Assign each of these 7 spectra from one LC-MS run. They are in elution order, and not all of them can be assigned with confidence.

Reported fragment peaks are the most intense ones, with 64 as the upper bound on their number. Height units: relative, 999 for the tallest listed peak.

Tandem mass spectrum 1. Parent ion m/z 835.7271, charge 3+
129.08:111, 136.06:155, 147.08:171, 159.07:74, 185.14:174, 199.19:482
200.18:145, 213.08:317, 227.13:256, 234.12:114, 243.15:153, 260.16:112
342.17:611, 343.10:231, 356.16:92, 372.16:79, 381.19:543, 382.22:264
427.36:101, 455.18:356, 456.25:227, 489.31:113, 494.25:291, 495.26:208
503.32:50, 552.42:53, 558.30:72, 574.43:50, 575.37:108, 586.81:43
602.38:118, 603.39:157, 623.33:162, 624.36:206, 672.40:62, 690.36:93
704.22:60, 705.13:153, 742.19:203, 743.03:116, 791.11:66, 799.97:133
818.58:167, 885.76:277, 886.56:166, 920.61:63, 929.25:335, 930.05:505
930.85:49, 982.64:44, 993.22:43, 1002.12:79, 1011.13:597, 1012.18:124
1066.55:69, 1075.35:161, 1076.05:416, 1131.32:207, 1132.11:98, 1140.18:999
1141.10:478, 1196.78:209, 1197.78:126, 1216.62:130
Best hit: LLEEYSGDDTRN(deam)VEETTEYLK (medium)
What each peak is:
129.08:111 [y(1)-H2O], 136.06:155 [imm Y], 147.08:171 [y(1)], 159.07:74 [?], 185.14:174 [?], 199.19:482 [a(2)]
200.18:145 [?], 213.08:317 [?], 227.13:256 [b(2)], 234.12:114 [?], 243.15:153 [y(2)-NH3 or b(4)^2+], 260.16:112 [y(2)]
342.17:611 [?], 343.10:231 [?], 356.16:92 [b(3)], 372.16:79 [?], 381.19:543 [?], 382.22:264 [?]
427.36:101 [?], 455.18:356 [?], 456.25:227 [?], 489.31:113 [?], 494.25:291 [?], 495.26:208 [?]
503.32:50 [?], 552.42:53 [y(4)], 558.30:72 [?], 574.43:50 [?], 575.37:108 [?], 586.81:43 [?]
602.38:118 [?], 603.39:157 [?], 623.33:162 [?], 624.36:206 [?], 672.40:62 [?], 690.36:93 [?]
704.22:60 [?], 705.13:153 [?], 742.19:203 [y(12)^2+], 743.03:116 [?], 791.11:66 [y(13)-H2O^2+], 799.97:133 [y(13)^2+]
818.58:167 [?], 885.76:277 [y(15)^2+], 886.56:166 [?], 920.61:63 [y(16)-H2O^2+], 929.25:335 [y(16)^2+], 930.05:505 [?]
930.85:49 [?], 982.64:44 [?], 993.22:43 [?], 1002.12:79 [y(17)-H2O^2+], 1011.13:597 [y(17)^2+], 1012.18:124 [?]
1066.55:69 [y(18)-H2O^2+], 1075.35:161 [y(18)^2+], 1076.05:416 [?], 1131.32:207 [?], 1132.11:98 [?], 1140.18:999 [y(19)^2+]
1141.10:478 [?], 1196.78:209 [y(20)^2+], 1197.78:126 [?], 1216.62:130 [?]

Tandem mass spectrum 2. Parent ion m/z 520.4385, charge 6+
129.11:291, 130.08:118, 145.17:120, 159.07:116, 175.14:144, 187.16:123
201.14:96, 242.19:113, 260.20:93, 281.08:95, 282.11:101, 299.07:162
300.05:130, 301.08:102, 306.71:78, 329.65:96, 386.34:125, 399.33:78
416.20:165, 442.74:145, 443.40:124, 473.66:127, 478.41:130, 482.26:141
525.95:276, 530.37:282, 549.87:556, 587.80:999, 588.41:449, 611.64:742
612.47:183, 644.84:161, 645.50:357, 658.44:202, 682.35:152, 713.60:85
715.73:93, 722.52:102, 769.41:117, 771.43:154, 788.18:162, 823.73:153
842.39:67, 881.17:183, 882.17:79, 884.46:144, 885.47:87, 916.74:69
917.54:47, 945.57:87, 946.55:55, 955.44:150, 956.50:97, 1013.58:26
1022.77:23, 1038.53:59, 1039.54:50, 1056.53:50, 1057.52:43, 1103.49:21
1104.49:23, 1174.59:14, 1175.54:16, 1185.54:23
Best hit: no reliable match

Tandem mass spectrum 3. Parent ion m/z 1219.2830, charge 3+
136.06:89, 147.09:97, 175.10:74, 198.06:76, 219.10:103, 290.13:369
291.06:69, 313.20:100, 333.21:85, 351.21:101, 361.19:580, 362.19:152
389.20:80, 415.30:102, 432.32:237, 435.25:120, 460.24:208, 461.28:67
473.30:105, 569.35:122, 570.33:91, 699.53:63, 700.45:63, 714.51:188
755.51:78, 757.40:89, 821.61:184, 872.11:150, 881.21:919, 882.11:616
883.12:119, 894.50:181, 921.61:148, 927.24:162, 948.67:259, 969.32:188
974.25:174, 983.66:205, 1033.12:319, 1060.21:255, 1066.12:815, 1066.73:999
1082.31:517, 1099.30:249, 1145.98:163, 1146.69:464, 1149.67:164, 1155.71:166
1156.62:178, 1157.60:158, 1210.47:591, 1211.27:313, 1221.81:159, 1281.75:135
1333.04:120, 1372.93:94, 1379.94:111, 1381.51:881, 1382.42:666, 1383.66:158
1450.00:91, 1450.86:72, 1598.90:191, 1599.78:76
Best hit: AFAAVPTVHPPENSATQPPTPGPAASPEQLSFRER with an M+1 precursor (low) or AFAAVPTVHPPENSATQPPTPGPAASPEQ(deam)LSFRER (very low) or AFAAVPTVHPPENSATQ(deam)PPTPGPAASPEQLSFRER (very low) or AFAAVPTVHPPEN(deam)SATQPPTPGPAASPEQLSFRER (very low)
What each peak is, taking the likeliest candidate:
136.06:89 [?], 147.09:97 [?], 175.10:74 [y(1)], 198.06:76 [?], 219.10:103 [b(2)], 290.13:369 [b(3)]
291.06:69 [?], 313.20:100 [?], 333.21:85 [a(4)], 351.21:101 [?], 361.19:580 [b(4)], 362.19:152 [b(4) iso1]
389.20:80 [?], 415.30:102 [?], 432.32:237 [?], 435.25:120 [?], 460.24:208 [y(3) or b(5)], 461.28:67 [?]
473.30:105 [?], 569.35:122 [?], 570.33:91 [?], 699.53:63 [?], 700.45:63 [?], 714.51:188 [?]
755.51:78 [?], 757.40:89 [b(8)], 821.61:184 [y(15)^2+], 872.11:150 [y(16)^2+], 881.21:919 [?], 882.11:616 [?]
883.12:119 [?], 894.50:181 [b(9)], 921.61:148 [?], 927.24:162 [?], 948.67:259 [?], 969.32:188 [y(18)^2+]
974.25:174 [?], 983.66:205 [?], 1033.12:319 [y(19)^2+], 1060.21:255 [?], 1066.12:815 [y(30)^3+], 1066.73:999 [?]
1082.31:517 [?], 1099.30:249 [?], 1145.98:163 [?], 1146.69:464 [y(33)^3+], 1149.67:164 [?], 1155.71:166 [?]
1156.62:178 [?], 1157.60:158 [?], 1210.47:591 [?], 1211.27:313 [?], 1221.81:159 [?], 1281.75:135 [?]
1333.04:120 [y(25)^2+], 1372.93:94 [?], 1379.94:111 [?], 1381.51:881 [y(26)^2+], 1382.42:666 [?], 1383.66:158 [?]
1450.00:91 [y(27)^2+], 1450.86:72 [?], 1598.90:191 [?], 1599.78:76 [?]

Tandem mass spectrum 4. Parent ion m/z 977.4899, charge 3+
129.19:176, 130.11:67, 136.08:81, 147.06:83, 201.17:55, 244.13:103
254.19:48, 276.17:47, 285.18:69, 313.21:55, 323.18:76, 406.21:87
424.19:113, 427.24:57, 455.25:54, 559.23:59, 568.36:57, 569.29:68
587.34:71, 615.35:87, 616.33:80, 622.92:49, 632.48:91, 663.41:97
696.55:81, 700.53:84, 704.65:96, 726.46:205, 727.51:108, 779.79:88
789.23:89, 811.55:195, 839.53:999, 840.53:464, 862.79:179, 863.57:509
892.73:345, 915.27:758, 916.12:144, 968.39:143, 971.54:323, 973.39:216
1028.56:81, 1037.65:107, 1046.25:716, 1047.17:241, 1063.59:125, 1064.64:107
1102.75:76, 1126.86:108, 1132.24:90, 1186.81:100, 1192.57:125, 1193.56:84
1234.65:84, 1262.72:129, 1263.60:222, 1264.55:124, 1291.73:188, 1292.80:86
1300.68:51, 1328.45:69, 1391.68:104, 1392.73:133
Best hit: RGNVWLIPPQTYLQAEAEEGRNMEK with an M+1 precursor (very low) or RGNVWLIPPQTYLQ(deam)AEAEEGRNMEK (very low) or RGNVWLIPPQ(deam)TYLQAEAEEGRNMEK (very low)
What each peak is, taking the likeliest candidate:
129.19:176 [a(1) or y(1)-H2O], 130.11:67 [?], 136.08:81 [imm Y], 147.06:83 [y(1)], 201.17:55 [?], 244.13:103 [?]
254.19:48 [?], 276.17:47 [y(2)], 285.18:69 [?], 313.21:55 [?], 323.18:76 [?], 406.21:87 [?]
424.19:113 [?], 427.24:57 [b(4)], 455.25:54 [?], 559.23:59 [?], 568.36:57 [?], 569.29:68 [?]
587.34:71 [?], 615.35:87 [?], 616.33:80 [?], 622.92:49 [?], 632.48:91 [?], 663.41:97 [?]
696.55:81 [y(12)^2+], 700.53:84 [?], 704.65:96 [b(12)-H2O^2+], 726.46:205 [b(6)], 727.51:108 [b(6) iso1], 779.79:88 [?]
789.23:89 [?], 811.55:195 [a(7)], 839.53:999 [b(7)], 840.53:464 [b(7) iso1], 862.79:179 [?], 863.57:509 [y(7)]
892.73:345 [?], 915.27:758 [?], 916.12:144 [?], 968.39:143 [?], 971.54:323 [parent-H2O^3+], 973.39:216 [?]
1028.56:81 [?], 1037.65:107 [?], 1046.25:716 [y(18)^2+], 1047.17:241 [?], 1063.59:125 [y(9)], 1064.64:107 [y(9) iso1]
1102.75:76 [y(19)^2+], 1126.86:108 [?], 1132.24:90 [?], 1186.81:100 [?], 1192.57:125 [y(10)], 1193.56:84 [y(10) iso1]
1234.65:84 [?], 1262.72:129 [b(11)], 1263.60:222 [y(11)], 1264.55:124 [y(11) iso1], 1291.73:188 [?], 1292.80:86 [?]
1300.68:51 [?], 1328.45:69 [?], 1391.68:104 [y(12)], 1392.73:133 [?]

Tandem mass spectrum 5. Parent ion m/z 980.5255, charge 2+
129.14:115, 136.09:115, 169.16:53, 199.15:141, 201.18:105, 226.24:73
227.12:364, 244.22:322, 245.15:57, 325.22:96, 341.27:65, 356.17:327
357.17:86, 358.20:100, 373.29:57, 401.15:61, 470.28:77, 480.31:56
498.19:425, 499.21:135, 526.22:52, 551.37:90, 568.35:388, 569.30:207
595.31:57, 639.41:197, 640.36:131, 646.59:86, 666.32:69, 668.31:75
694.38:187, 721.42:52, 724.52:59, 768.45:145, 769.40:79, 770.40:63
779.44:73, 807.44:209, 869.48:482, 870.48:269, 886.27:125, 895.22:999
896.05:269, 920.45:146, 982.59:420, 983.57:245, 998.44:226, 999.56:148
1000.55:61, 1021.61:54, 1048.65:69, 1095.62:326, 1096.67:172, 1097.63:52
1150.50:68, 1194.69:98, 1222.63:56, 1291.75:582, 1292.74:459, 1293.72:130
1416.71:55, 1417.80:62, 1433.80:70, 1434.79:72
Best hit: NLQEGQVTDPRGIPLPPQ with an M+1 precursor (very low)
What each peak is:
129.14:115 [y(1)-H2O], 136.09:115 [?], 169.16:53 [?], 199.15:141 [?], 201.18:105 [?], 226.24:73 [y(2)-H2O]
227.12:364 [y(2)-NH3], 244.22:322 [y(2)], 245.15:57 [?], 325.22:96 [?], 341.27:65 [y(3)], 356.17:327 [b(3)]
357.17:86 [b(3) iso1], 358.20:100 [?], 373.29:57 [?], 401.15:61 [?], 470.28:77 [?], 480.31:56 [?]
498.19:425 [?], 499.21:135 [?], 526.22:52 [?], 551.37:90 [y(5)], 568.35:388 [?], 569.30:207 [?]
595.31:57 [?], 639.41:197 [?], 640.36:131 [?], 646.59:86 [y(6)-H2O], 666.32:69 [?], 668.31:75 [?]
694.38:187 [?], 721.42:52 [y(7)], 724.52:59 [?], 768.45:145 [?], 769.40:79 [?], 770.40:63 [?]
779.44:73 [?], 807.44:209 [?], 869.48:482 [?], 870.48:269 [?], 886.27:125 [?], 895.22:999 [?]
896.05:269 [?], 920.45:146 [?], 982.59:420 [?], 983.57:245 [?], 998.44:226 [?], 999.56:148 [?]
1000.55:61 [?], 1021.61:54 [?], 1048.65:69 [?], 1095.62:326 [?], 1096.67:172 [?], 1097.63:52 [?]
1150.50:68 [?], 1194.69:98 [?], 1222.63:56 [?], 1291.75:582 [?], 1292.74:459 [?], 1293.72:130 [?]
1416.71:55 [?], 1417.80:62 [y(13)], 1433.80:70 [?], 1434.79:72 [?]

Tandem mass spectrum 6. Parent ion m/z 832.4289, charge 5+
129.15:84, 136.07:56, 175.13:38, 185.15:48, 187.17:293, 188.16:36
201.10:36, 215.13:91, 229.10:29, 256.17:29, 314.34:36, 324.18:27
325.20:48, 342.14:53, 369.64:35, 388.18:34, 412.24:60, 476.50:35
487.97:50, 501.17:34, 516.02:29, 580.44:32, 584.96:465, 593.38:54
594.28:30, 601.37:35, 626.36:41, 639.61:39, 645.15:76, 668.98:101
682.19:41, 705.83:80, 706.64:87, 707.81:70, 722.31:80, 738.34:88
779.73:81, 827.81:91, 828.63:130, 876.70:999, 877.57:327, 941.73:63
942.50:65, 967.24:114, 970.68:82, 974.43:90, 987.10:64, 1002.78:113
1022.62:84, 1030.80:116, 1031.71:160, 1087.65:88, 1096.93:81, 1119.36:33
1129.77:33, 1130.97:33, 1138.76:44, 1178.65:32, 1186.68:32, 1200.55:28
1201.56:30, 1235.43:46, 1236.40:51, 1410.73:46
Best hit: TIPVKSPNLSEIKFNSYNNAGMPPFPIIIHDEPSYAR with an M+1 precursor (low) or TIPVKSPN(deam)LSEIKFNSYNNAGMPPFPIIIHDEPSYAR (very low) or TIPVKSPNLSEIKFN(deam)SYNNAGMPPFPIIIHDEPSYAR (very low)
A deamidated peptide is hard to tell from a heavier isotope of the unmodified one.
What each peak is, taking the likeliest candidate:
129.15:84 [?], 136.07:56 [imm Y], 175.13:38 [y(1)], 185.15:48 [?], 187.17:293 [a(2)], 188.16:36 [?]
201.10:36 [?], 215.13:91 [b(2)], 229.10:29 [y(2)-NH3], 256.17:29 [?], 314.34:36 [?], 324.18:27 [?]
325.20:48 [?], 342.14:53 [?], 369.64:35 [?], 388.18:34 [?], 412.24:60 [?], 476.50:35 [?]
487.97:50 [y(8)^2+], 501.17:34 [?], 516.02:29 [?], 580.44:32 [?], 584.96:465 [?], 593.38:54 [y(5)]
594.28:30 [?], 601.37:35 [?], 626.36:41 [b(6)], 639.61:39 [?], 645.15:76 [?], 668.98:101 [?]
682.19:41 [?], 705.83:80 [y(12)^2+], 706.64:87 [?], 707.81:70 [?], 722.31:80 [y(6)], 738.34:88 [?]
779.73:81 [y(13)^2+], 827.81:91 [y(14)^2+], 828.63:130 [parent-H2O^5+], 876.70:999 [y(15)^2+], 877.57:327 [?], 941.73:63 [?]
942.50:65 [?], 967.24:114 [?], 970.68:82 [y(17)^2+], 974.43:90 [y(8)], 987.10:64 [?], 1002.78:113 [?]
1022.62:84 [?], 1030.80:116 [?], 1031.71:160 [?], 1087.65:88 [y(9)], 1096.93:81 [?], 1119.36:33 [?]
1129.77:33 [?], 1130.97:33 [?], 1138.76:44 [?], 1178.65:32 [?], 1186.68:32 [?], 1200.55:28 [y(10)]
1201.56:30 [y(21)^2+], 1235.43:46 [?], 1236.40:51 [?], 1410.73:46 [y(12)]

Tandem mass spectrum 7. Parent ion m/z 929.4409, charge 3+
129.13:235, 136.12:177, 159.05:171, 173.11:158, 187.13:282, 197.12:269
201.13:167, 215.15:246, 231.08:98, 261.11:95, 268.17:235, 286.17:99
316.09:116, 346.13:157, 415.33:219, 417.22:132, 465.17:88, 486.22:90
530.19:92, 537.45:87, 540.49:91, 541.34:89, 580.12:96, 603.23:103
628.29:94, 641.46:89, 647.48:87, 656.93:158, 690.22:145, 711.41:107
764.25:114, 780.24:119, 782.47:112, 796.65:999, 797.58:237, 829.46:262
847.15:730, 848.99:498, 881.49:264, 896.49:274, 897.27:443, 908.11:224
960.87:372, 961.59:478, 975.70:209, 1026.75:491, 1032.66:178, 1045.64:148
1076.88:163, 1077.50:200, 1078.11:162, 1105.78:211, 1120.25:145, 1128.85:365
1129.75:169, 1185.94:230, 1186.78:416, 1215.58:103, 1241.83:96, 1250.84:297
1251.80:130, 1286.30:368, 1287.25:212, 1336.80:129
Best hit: ITAEDCTMEVTPGAEIQDGRFNLFK with an M+1 precursor (low) or ITAEDCTMEVTPGAEIQ(deam)DGRFNLFK (very low)
A deamidated peptide is hard to tell from a heavier isotope of the unmodified one.
What each peak is, taking the likeliest candidate:
129.13:235 [y(1)-H2O], 136.12:177 [?], 159.05:171 [?], 173.11:158 [?], 187.13:282 [a(2)], 197.12:269 [b(2)-H2O]
201.13:167 [?], 215.15:246 [b(2)], 231.08:98 [?], 261.11:95 [?], 268.17:235 [b(3)-H2O], 286.17:99 [b(3)]
316.09:116 [?], 346.13:157 [?], 415.33:219 [b(4)], 417.22:132 [?], 465.17:88 [?], 486.22:90 [?]
530.19:92 [b(5)], 537.45:87 [?], 540.49:91 [?], 541.34:89 [?], 580.12:96 [?], 603.23:103 [?]
628.29:94 [?], 641.46:89 [?], 647.48:87 [?], 656.93:158 [?], 690.22:145 [?], 711.41:107 [?]
764.25:114 [?], 780.24:119 [?], 782.47:112 [?], 796.65:999 [y(14)^2+], 797.58:237 [?], 829.46:262 [?]
847.15:730 [y(15)^2+], 848.99:498 [?], 881.49:264 [y(7)], 896.49:274 [y(16)^2+], 897.27:443 [?], 908.11:224 [?]
960.87:372 [y(17)^2+], 961.59:478 [?], 975.70:209 [?], 1026.75:491 [y(18)^2+], 1032.66:178 [?], 1045.64:148 [?]
1076.88:163 [?], 1077.50:200 [y(19)^2+], 1078.11:162 [?], 1105.78:211 [?], 1120.25:145 [?], 1128.85:365 [y(20)^2+]
1129.75:169 [?], 1185.94:230 [y(21)^2+], 1186.78:416 [?], 1215.58:103 [?], 1241.83:96 [?], 1250.84:297 [y(22)^2+]
1251.80:130 [?], 1286.30:368 [y(23)^2+], 1287.25:212 [?], 1336.80:129 [y(24)^2+]

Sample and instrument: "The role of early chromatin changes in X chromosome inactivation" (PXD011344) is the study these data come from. The sample comes from Mus musculus. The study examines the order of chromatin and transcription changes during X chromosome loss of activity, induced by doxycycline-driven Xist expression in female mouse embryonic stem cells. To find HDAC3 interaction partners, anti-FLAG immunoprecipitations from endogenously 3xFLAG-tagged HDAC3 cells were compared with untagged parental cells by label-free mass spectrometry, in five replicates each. Experimental condition: strain: TX1072 female embryonic stem cell line or derived clone; material: embryonic stem cell nuclear extract; extract: anti-FLAG immunoprecipitation, on-bead digest. The protease used was trypsin. Instrument used: Orbitrap Fusion. Fragmentation used: HCD. Fragment tolerance: 0.5 m/z.